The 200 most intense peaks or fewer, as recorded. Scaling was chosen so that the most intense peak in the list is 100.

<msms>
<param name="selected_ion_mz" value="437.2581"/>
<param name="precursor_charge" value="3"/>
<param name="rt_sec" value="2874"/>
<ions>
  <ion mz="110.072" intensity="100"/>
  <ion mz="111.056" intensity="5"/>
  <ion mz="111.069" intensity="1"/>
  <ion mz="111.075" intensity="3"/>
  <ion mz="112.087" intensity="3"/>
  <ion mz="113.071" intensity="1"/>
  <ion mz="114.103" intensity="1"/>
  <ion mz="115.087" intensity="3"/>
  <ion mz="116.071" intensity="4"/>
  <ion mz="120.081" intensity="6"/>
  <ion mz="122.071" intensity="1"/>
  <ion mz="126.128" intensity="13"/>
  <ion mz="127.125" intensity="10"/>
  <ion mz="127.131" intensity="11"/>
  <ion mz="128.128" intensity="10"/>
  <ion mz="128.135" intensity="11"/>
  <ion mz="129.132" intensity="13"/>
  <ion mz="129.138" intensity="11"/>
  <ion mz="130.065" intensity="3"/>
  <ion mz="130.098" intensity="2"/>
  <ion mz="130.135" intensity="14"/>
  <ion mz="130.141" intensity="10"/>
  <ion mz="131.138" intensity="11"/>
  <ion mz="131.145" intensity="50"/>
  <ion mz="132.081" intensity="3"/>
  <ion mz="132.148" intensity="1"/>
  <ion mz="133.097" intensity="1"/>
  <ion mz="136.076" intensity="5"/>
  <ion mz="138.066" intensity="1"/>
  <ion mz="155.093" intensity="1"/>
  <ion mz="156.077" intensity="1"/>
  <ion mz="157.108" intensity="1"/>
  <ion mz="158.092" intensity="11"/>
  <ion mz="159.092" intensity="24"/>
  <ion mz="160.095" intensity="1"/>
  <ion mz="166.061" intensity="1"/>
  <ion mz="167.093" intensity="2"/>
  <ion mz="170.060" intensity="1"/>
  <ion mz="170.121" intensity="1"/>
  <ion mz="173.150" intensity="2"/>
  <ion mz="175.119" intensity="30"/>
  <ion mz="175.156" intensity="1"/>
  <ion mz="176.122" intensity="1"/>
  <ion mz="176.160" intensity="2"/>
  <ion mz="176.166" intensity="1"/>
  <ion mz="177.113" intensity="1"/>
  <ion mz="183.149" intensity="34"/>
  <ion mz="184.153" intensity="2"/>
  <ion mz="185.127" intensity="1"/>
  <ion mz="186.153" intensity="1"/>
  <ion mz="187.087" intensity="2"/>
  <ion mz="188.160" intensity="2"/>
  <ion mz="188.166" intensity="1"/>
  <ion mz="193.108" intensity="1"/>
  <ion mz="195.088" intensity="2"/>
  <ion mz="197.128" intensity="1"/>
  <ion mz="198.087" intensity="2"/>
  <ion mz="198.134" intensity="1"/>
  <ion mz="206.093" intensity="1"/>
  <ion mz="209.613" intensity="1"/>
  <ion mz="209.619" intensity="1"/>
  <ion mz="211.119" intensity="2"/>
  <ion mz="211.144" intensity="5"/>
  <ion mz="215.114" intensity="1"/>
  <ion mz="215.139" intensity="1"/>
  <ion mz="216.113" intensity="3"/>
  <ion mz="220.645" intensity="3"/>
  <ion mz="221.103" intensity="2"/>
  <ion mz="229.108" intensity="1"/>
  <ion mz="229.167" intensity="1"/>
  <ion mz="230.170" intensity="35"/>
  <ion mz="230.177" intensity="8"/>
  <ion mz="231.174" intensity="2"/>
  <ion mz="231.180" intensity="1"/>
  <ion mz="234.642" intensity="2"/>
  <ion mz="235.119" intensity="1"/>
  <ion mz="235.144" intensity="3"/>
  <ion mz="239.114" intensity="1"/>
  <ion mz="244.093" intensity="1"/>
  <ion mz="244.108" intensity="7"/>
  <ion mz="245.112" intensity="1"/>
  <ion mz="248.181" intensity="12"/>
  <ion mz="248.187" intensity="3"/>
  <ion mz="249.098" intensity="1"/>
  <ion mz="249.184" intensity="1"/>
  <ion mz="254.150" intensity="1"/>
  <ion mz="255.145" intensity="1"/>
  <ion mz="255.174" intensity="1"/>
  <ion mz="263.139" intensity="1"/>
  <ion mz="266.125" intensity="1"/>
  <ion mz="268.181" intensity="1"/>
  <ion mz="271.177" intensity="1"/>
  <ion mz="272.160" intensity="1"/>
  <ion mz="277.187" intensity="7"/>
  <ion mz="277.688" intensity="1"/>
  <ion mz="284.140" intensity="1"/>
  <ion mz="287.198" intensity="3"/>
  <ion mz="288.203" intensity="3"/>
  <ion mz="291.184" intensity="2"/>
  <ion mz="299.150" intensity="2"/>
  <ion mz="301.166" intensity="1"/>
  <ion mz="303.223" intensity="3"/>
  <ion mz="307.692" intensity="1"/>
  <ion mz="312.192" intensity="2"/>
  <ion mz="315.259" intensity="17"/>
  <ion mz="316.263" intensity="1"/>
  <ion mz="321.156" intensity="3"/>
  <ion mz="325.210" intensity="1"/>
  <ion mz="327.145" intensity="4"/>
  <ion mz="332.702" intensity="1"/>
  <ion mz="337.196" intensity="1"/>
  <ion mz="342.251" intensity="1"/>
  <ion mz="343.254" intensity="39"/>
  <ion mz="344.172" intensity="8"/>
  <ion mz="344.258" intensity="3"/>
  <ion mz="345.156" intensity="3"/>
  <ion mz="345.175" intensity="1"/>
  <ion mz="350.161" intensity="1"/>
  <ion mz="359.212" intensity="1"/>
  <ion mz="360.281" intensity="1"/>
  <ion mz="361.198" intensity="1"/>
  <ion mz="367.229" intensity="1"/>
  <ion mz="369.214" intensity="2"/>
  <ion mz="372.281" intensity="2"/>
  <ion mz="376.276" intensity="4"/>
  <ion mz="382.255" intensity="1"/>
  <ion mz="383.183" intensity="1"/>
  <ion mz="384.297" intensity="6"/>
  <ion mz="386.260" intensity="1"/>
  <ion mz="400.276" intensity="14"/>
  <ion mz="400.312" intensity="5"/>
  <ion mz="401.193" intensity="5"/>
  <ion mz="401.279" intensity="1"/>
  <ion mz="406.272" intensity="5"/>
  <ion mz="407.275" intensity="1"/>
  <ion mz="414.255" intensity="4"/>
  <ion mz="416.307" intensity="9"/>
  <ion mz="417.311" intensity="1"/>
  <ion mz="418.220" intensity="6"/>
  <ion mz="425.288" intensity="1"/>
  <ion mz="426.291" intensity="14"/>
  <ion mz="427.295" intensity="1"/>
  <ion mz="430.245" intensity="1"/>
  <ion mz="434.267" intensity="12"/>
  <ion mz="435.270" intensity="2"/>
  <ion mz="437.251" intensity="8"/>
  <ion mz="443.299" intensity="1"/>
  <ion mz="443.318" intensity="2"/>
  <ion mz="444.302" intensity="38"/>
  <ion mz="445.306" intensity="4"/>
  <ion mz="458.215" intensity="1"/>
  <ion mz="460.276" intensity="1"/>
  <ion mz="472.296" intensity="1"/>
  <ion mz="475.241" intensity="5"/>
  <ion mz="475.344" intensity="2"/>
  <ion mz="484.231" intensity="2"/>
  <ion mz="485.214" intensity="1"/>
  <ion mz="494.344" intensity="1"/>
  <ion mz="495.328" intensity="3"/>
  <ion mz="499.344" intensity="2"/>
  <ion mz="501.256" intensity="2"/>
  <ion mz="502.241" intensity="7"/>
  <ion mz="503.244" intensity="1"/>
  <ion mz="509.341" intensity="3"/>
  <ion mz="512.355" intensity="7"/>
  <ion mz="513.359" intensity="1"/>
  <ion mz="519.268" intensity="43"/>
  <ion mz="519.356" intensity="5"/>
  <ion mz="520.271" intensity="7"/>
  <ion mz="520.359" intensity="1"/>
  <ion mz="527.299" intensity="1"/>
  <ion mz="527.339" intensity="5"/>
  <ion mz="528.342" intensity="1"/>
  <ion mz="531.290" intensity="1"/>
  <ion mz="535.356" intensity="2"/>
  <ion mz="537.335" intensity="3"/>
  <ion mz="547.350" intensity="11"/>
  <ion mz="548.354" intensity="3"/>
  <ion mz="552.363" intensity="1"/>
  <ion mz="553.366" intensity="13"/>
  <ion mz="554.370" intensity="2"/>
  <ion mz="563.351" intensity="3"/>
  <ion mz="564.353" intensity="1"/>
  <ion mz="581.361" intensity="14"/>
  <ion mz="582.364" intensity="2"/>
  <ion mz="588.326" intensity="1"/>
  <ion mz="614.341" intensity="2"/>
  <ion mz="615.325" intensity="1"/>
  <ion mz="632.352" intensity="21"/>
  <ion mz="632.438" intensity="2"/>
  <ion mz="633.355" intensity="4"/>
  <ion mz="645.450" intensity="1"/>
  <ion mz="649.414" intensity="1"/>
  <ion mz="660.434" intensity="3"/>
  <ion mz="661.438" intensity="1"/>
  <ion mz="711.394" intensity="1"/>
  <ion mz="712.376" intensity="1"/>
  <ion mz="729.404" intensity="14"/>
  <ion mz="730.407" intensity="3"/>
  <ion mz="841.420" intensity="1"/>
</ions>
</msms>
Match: (tmt)-LTHPITGWR
Probability correct: 0.99
Chemical formula: C58[13C]4H97N16[15N]O14
Calculated mass: 1308.7505 Da
Intensity explained: 72%
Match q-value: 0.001
Protein: Lysophosphatidylcholine acyltransferase 2 (LPCAT2, Q7L5N7)
Protein positions: 95-103
Species: Homo sapiens
Precursor neutral mass: 1308.752 Da
Marked peaks: imm H (110.072), imm H isotope (111.075), imm R-NH3 (112.087), reporter ion (126.128), reporter ion (127.125), reporter ion (127.131), reporter ion (128.128), reporter ion (128.135), reporter ion (129.132), reporter ion (129.138), reporter ion (130.135), reporter ion (130.141), reporter ion (131.138), reporter ion (131.145), reporter ion isotope (132.148), y_1-H2O (157.108), y_1-NH3 (158.092), imm W (159.092), imm W isotope (160.095), y_1 (175.119), y_1 isotope (176.122), PI-CO internal (183.149), PI-CO internal isotope (184.153), IT-H2O internal (197.128), y_3^2 (209.613), TH-CO internal (211.119), PI internal (211.144), IT internal (215.139), GW-CO internal (216.113), TH-H2O internal (221.103), tag ion (230.170), tag ion isotope (231.174), HP internal (235.119), TH internal (239.114), GW internal (244.108), GW internal isotope (245.112), ITG-H2O internal (254.150), ITG internal (272.160), b_3^2 (291.184), PIT internal (312.192), a_1 (315.259), a_1 isotope (316.263), TGW-H2O internal (327.145), b_1 (343.254), y_2-NH3 (344.172), b_1 isotope (344.258), TGW internal (345.156), y_2-NH3 isotope (345.175), y_2 (361.198), PITG internal (369.214), y_3-NH3 (401.193), a_2 (416.307), a_2 isotope (417.311), y_3 (418.220), b_2-H2O (426.291), b_2-H2O isotope (427.295), b_2 (444.302), b_2 isotope (445.306), y_4-H2O (501.256), y_4-NH3 (502.241), y_4-NH3 isotope (503.244), y_4 (519.268), y_4 isotope (520.271), a_3 (553.366), a_3 isotope (554.370), b_3-H2O (563.351), b_3-H2O isotope (564.353), b_3 (581.361), b_3 isotope (582.364), y_5-H2O (614.341), y_5-NH3 (615.325), y_5 (632.352), y_5 isotope (633.355), y_6-H2O (711.394), y_6-NH3 (712.376), y_6 (729.404), y_6 isotope (730.407)

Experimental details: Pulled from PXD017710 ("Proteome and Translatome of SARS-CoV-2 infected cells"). The sample analysed here came from Homo sapiens. Sample conditions: run type: fraction series; material: cells; fraction: 8. Proteolytic enzyme: trypsin. Acquisition details: instrument Q Exactive HF, fragmentation HCD.